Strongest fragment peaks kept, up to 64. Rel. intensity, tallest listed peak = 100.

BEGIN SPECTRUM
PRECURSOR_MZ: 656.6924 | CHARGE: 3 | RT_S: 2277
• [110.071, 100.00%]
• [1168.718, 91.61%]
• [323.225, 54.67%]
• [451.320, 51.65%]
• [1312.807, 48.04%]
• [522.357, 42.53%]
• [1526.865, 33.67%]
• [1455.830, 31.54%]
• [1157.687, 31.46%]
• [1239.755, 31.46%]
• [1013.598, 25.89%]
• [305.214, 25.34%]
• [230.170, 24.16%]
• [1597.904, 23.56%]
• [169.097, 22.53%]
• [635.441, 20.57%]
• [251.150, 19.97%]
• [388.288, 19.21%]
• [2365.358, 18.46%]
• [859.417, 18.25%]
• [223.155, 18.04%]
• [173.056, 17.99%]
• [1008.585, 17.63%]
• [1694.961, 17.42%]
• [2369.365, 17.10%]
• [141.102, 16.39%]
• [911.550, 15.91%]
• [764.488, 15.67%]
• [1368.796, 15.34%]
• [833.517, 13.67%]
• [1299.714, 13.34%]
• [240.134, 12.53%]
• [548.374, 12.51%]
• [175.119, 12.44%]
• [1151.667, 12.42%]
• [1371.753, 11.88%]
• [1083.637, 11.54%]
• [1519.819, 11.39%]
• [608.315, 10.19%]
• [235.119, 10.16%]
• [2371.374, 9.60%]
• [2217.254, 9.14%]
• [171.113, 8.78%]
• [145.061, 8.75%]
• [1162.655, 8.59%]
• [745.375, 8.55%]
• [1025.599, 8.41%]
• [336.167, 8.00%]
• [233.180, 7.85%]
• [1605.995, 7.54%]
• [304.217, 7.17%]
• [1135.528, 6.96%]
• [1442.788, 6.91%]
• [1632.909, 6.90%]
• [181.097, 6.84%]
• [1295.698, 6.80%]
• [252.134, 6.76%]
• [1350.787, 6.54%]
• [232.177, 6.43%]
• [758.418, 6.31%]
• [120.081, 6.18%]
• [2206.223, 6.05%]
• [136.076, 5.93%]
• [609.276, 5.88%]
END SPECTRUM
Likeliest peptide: TPHLAGTQHNFELAK[TMTpro] - 0.99
Chemical formula: C82[13C]7H139N23[15N]2O25
Calculated monoisotopic mass: 1967.0549 Da
Mass error: +0.2 ppm
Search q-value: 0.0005
Protein: Glutamate carboxypeptidase 2 (Folh1, P70627)
Species: Rattus norvegicus
Measured neutral mass: 1967.055 Da
Assigned peaks: 451.320 y1, 522.357 y2, 635.441 y3, 764.488 y4, 911.550 y5, 1025.599 y6, 1162.655 y7, 1519.819 y11, 1632.909 y12, 336.167 b3, 181.097 b2-H2O, 171.113 a2, 110.071 Imm-H, 120.081 Imm-F, 305.214 intact tag

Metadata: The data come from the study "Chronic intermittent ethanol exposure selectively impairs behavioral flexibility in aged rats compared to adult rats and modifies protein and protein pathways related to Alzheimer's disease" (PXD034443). Source species: Rattus norvegicus. Conditions of this sample: material: hippocampus; time: young adult (8 weeks old at start); tmt mix: ethanol gavage and water gavage rats; fraction: 20. Digestion enzyme: trypsin. Mass spectrometer: Q Exactive HF.